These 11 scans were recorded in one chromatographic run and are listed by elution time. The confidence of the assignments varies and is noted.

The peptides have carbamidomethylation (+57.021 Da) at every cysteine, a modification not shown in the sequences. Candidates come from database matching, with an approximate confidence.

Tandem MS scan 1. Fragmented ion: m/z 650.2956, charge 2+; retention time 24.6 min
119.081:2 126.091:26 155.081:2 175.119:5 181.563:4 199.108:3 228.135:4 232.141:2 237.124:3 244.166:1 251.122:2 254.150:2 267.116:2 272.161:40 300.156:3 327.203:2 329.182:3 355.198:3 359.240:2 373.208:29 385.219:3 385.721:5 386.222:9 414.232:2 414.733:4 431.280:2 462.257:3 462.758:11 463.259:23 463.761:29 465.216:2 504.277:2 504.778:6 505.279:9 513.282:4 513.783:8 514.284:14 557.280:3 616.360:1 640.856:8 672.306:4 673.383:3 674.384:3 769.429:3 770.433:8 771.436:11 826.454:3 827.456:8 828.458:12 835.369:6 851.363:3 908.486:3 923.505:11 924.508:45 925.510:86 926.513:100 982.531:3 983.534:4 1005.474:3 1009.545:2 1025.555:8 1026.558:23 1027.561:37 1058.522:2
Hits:
1) M(+15.99)FK(+42.01)YDSTHGR, probability 75%
Observed mass: 1298.577 Da
Fragment matches: immonium K(ac)-17 (126.091) | y1 (175.119) | y2 (232.141) | a2 (267.116) | b3 (465.216) | y5 (557.280) | y6 (672.306) | y7 (835.369) | y8 (1005.474)

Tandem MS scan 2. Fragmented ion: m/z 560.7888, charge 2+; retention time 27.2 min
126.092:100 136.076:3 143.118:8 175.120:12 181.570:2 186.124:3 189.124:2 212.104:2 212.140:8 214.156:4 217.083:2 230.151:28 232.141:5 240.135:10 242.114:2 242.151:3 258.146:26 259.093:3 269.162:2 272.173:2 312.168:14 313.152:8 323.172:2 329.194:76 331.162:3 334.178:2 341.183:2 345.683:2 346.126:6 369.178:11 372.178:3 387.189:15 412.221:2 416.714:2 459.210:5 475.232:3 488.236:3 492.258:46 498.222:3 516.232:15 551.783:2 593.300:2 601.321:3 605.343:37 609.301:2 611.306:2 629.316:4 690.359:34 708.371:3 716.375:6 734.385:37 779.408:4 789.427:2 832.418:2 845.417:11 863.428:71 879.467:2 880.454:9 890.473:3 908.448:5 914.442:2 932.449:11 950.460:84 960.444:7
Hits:
1) K(+42.01)SEELYPGR, probability 99%
Share of listed intensity explained: 84%; Bonds covered: 8 of 8; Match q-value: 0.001; Observed mass: 1119.563 Da
Fragment matches: immonium K(ac)-17 (126.092) | immonium Y (136.076) | a1 (143.118) | y1 (175.120) | internal-SE (217.083) | a2 (230.151) | y2 (232.141) | b2-18 (240.135) | b2 (258.146) | internal-EE (259.093) | y3-17 (312.168) | y3 (329.194) | internal-SEE (346.126) | b3-18 (369.178) | internal-EEL (372.178) | b3 (387.189) | internal-SEEL (459.210) | y4-17 (475.232) | a4 (488.236) | y4 (492.258) | b4-18 (498.222) | b4 (516.232) | parent-18(2+) (551.783) | a5 (601.321) | y5 (605.343) | b5-18 (611.306) | b5 (629.316) | y6-18 (716.375) | y6 (734.385) | y7-18 (845.417) | y7 (863.428) | y8-18 (932.449) | y8 (950.460)

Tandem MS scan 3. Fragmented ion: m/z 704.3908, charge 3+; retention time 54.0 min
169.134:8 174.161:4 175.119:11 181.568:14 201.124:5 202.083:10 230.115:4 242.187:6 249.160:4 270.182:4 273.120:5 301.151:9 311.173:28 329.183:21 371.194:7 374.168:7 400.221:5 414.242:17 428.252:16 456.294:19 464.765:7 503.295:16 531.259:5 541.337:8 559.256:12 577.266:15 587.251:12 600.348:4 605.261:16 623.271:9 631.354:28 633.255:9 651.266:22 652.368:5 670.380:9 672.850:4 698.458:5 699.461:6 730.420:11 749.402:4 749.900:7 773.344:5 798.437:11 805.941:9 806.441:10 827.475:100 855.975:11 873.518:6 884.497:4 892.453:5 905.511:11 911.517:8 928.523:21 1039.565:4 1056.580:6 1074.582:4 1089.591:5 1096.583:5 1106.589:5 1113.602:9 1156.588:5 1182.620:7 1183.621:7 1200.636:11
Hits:
1) ASK(+42.01)VLEQLSGQTPVQSK(+42.01)AR, probability 90%
Share of listed intensity explained: 59%; Bonds covered: 14 of 18; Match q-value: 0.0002; Observed mass: 2110.151 Da
Fragment matches: y1 (175.119) | internal-LS (201.124) | internal-QT (230.115) | internal-K(+42.01)V-28 (242.187) | internal-K(+42.01)V (270.182) | internal-SGQ (273.120) | b3-18 (311.173) | b3 (329.183) | internal-LEQ (371.194) | internal-SGQT (374.168) | y7(2+) (414.242) | b4 (428.252) | y8(2+) (464.765) | y4 (503.295) | b5 (541.337) | y5 (631.354) | b6-18 (652.368) | b6 (670.380) | y6 (730.420) | b7 (798.437) | y7 (827.475) | b8 (911.517) | y8 (928.523) | y9-17 (1039.565) | y9 (1056.580) | y10-17 (1096.583) | y10 (1113.602) | y11-18 (1182.620) | y11-18 13C (1183.621) | y11 (1200.636)

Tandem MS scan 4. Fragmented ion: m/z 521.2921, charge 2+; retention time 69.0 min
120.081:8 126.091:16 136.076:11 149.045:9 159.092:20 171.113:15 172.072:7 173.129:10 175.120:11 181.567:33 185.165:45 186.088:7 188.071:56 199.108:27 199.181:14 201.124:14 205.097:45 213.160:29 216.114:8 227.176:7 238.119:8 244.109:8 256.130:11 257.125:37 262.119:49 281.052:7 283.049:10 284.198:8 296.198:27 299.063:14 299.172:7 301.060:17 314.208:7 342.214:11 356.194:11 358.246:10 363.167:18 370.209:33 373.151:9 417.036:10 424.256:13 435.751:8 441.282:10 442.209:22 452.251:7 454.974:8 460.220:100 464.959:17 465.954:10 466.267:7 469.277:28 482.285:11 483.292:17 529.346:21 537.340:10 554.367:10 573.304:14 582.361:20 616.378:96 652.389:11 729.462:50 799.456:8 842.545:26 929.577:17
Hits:
1) LVAGQIPTGW, probability 99%
Share of listed intensity explained: 44%; Bonds covered: 7 of 9; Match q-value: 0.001; Observed mass: 1040.570 Da
Fragment matches: immonium W (159.092) | a2 (185.165) | y1 (205.097) | b2 (213.160) | internal-PTG-18 (238.119) | y2-18 (244.109) | internal-PTG (256.130) | internal-AGQ (257.125) | y2 (262.119) | b3 (284.198) | internal-GQI (299.172) | internal-VAGQ (356.194) | y3 (363.167) | internal-AGQI (370.209) | a5 (441.282) | y4-18 (442.209) | b5-17 (452.251) | y4 (460.220) | b5 (469.277) | a6 (554.367) | y5 (573.304) | b6 (582.361)

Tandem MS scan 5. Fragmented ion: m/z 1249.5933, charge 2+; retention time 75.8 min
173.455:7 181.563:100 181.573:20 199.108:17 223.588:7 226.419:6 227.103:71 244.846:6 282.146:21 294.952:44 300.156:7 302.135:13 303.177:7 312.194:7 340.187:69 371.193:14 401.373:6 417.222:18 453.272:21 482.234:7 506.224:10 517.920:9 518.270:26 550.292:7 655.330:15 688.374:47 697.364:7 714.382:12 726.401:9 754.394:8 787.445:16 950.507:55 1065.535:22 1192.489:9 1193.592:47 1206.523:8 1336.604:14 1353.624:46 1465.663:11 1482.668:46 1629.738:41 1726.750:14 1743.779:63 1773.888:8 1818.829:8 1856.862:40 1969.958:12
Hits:
1) SDVPELLNFECGADYVK(+42.01)TNQR isolated at M+1, probability 99%
Share of listed intensity explained: 68%; Bonds covered: 15 of 20; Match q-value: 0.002; Observed mass: 2497.172 Da (M+1 peak)
Fragment matches: internal-PE-28 (199.108) | internal-PE (227.103) | b3 (302.135) | y2 (303.177) | internal-PEL (340.187) | y3 (417.222) | internal-PELL (453.272) | y4 (518.270) | y5 (688.374) | internal-PELLNF (714.382) | a7 (726.401) | b7 (754.394) | y6 (787.445) | y7 (950.507) | y8 (1065.535) | y10 (1193.592) | y11-17 (1336.604) | y11 (1353.624) | y12 (1482.668) | y13 (1629.738) | y14-17 (1726.750) | y14 (1743.779) | y15 (1856.862) | y16 (1969.958)

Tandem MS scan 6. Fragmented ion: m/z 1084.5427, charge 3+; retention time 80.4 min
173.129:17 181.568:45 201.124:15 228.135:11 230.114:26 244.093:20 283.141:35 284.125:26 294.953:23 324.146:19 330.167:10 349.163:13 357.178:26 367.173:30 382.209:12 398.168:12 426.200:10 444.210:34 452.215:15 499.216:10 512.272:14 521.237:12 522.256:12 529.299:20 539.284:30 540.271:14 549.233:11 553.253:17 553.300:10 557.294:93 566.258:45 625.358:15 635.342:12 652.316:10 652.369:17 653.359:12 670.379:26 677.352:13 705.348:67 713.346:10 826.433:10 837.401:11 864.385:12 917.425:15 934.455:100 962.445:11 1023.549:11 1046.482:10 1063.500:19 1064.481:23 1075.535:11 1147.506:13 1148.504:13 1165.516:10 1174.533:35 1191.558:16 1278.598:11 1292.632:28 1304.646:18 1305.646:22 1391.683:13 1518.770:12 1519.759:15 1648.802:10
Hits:
1) TVENLIPADPANPNSAETLIQEPGQVWHPN, probability 99%
Share of listed intensity explained: 70%; Bonds covered: 15 of 29; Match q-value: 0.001; Observed mass: 3250.606 Da
Fragment matches: a2 (173.129) | b2 (201.124) | internal-NL (228.135) | y2 (230.114) | internal-EN (244.093) | internal-PAN (283.141) | internal-PAD (284.125) | internal-WH (324.146) | b3 (330.167) | y3-18 (349.163) | internal-ENL (357.178) | y3 (367.173) | internal-PGQV (382.209) | internal-DPAN (398.168) | b4-18 (426.200) | b4 (444.210) | internal-PADPA (452.215) | internal-PNSAE (499.216) | a5 (529.299) | b5-18 (539.284) | b5-17 (540.271) | y4 (553.253) | b5 (557.294) | internal-PADPAN (566.258) | y5 (652.316) | b6-18 (652.369) | b6 (670.379) | internal-PGQVWH (705.348) | y7 (837.401) | y8-17 (917.425) | y8 (934.455) | y9 (1063.500) | y10-17 (1174.533) | y10 (1191.558) | y11 (1304.646) | y11 13C (1305.646) | y13 (1518.770)

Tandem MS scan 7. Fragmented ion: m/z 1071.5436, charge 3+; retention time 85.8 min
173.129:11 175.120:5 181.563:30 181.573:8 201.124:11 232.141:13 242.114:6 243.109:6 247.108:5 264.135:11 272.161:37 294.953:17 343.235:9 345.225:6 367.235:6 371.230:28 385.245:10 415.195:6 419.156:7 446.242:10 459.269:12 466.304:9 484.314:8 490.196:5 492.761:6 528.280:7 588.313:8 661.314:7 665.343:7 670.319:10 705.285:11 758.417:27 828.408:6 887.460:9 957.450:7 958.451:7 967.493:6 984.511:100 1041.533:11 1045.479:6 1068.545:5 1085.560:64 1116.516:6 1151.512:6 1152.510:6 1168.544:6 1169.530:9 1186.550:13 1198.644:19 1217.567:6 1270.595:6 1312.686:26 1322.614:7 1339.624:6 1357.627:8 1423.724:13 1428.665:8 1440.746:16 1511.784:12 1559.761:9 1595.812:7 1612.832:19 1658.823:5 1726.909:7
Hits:
1) QYSGANTATFQK(+42.01)FITAQNITPEGLENIGR isolated at M+1, probability 99%
Share of listed intensity explained: 59%; Bonds covered: 16 of 28; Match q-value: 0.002; Observed mass: 3211.609 Da (M+1 peak)
Fragment matches: y1 (175.120) | y2 (232.141) | internal-QN (243.109) | a2 (264.135) | y3 (345.225) | internal-TAQN (415.195) | b4-17 (419.156) | internal-FQK(+42.01) (446.242) | y4 (459.269) | b5-17 (490.196) | y9(2+) (492.761) | y5 (588.313) | b12-18(2+) (661.314) | b12(2+) (670.319) | b7-17 (705.285) | y7 (758.417) | y8 (887.460) | y9-17 (967.493) | y9 (984.511) | y10 (1085.560) | b11-18 (1151.512) | b11-18 13C (1152.510) | b11 (1169.530) | y11 (1198.644) | y12 (1312.686) | b12-17 (1322.614) | b12 (1339.624) | y13-17 (1423.724) | y13 (1440.746) | y14 (1511.784) | y15-17 (1595.812) | y15 (1612.832)

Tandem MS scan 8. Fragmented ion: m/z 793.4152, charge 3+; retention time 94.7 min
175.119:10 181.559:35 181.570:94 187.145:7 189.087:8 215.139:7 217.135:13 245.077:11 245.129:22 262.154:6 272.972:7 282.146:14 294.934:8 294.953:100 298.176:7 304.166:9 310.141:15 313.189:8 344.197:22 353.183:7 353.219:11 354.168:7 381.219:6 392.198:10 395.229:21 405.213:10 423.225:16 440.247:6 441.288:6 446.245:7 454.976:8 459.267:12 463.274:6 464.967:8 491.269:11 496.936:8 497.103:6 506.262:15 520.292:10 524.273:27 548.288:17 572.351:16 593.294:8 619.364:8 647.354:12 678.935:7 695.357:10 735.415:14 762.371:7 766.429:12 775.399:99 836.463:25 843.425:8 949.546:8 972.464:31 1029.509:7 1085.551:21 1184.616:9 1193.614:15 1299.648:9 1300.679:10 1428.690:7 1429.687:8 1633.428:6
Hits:
1) RVEEITDEIVDELTYLK(+42.01)NR isolated at M+1, probability 99%
Share of listed intensity explained: 19%; Bonds covered: 11 of 18; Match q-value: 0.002; Observed mass: 2377.224 Da (M+1 peak)
Fragment matches: y1 (175.119) | y3 (459.267) | y4 (572.351) | y5 (735.415) | y6 (836.463) | b7 (843.425) | y7 (949.546) | b8 (972.464) | b9 (1085.551) | b10 (1184.616) | y9 (1193.614) | b11 (1299.648) | b12 (1428.690) | b12 13C (1429.687)

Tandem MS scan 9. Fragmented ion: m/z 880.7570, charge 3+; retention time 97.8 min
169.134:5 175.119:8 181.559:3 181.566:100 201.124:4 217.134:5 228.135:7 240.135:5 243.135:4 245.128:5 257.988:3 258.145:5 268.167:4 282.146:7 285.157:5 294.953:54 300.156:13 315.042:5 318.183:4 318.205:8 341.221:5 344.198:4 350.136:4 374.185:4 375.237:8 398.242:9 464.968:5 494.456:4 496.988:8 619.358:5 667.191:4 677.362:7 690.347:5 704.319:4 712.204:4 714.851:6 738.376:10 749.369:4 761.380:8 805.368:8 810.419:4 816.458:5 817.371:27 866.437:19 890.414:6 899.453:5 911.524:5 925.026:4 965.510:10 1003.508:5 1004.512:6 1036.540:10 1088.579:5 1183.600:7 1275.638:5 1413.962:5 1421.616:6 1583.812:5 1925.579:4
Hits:
1) DAYPTGSIYCASK(+42.01)FAVGAFTDSLR isolated at M+1, probability 90%
Share of listed intensity explained: 18%; Bonds covered: 10 of 23; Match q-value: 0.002; Observed mass: 2639.249 Da (M+1 peak)
Fragment matches: y1 (175.119) | b3 (350.136) | y3 (375.237) | y12(2+) (677.362) | y6 (738.376) | b8 (805.368) | y8 (866.437) | y9 (965.510) | y10 (1036.540) | y11 (1183.600)

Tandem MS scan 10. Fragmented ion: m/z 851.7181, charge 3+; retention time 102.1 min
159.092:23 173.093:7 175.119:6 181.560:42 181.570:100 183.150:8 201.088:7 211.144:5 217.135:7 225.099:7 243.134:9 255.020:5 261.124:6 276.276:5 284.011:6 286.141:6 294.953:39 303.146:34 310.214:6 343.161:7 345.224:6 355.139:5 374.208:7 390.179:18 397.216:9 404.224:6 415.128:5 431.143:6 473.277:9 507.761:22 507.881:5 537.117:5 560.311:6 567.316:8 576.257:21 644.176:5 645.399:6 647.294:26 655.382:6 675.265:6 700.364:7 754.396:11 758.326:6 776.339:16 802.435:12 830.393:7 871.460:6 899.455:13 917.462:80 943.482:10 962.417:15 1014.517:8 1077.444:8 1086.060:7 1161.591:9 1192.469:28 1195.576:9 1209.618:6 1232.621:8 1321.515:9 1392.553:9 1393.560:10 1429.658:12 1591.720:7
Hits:
1) YPIVSIEDPFAEDDWEAWSHF, probability 99%
Share of listed intensity explained: 55%; Bonds covered: 17 of 20; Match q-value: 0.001; Observed mass: 2552.132 Da
Fragment matches: immonium W (159.092) | internal-AE-28 (173.093) | internal-PI-28 (183.150) | internal-AE (201.088) | internal-PI (211.144) | internal-SH (225.099) | internal-IE (243.134) | b2 (261.124) | y2 (303.146) | internal-PIV (310.214) | b3 (374.208) | y3 (390.179) | internal-AEDD (431.143) | b4 (473.277) | b5 (560.311) | y4 (576.257) | y5 (647.294) | b6-18 (655.382) | internal-PFAEDD (675.265) | y6-18 (758.326) | y6 (776.339) | b7 (802.435) | b8-18 (899.455) | b8 (917.462) | y7 (962.417) | b9 (1014.517) | y8 (1077.444) | b10 (1161.591) | y9 (1192.469) | b11 (1232.621) | y10 (1321.515) | y11 (1392.553) | y11 13C (1393.560) | b14 (1591.720)

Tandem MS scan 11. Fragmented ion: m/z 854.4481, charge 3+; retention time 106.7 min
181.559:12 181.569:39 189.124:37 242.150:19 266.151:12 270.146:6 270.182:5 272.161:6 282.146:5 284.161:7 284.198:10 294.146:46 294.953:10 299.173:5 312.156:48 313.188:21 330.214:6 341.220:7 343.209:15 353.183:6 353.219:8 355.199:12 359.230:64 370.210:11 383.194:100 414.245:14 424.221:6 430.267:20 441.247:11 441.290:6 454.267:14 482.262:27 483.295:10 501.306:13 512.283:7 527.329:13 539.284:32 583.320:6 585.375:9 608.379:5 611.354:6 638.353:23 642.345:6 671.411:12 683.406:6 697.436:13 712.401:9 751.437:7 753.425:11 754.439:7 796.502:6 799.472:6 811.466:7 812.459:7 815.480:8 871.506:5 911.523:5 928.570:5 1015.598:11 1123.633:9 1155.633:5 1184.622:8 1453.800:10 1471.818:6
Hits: no reliable match
Observed mass: 2560.322 Da

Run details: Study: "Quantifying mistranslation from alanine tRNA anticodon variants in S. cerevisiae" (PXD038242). Taxonomy: Saccharomyces cerevisiae. The sample: material: cells; medium: medium lacking leucine and uracil. Proteins were proteolysed with trypsin. Measured on Orbitrap Eclipse (HCD).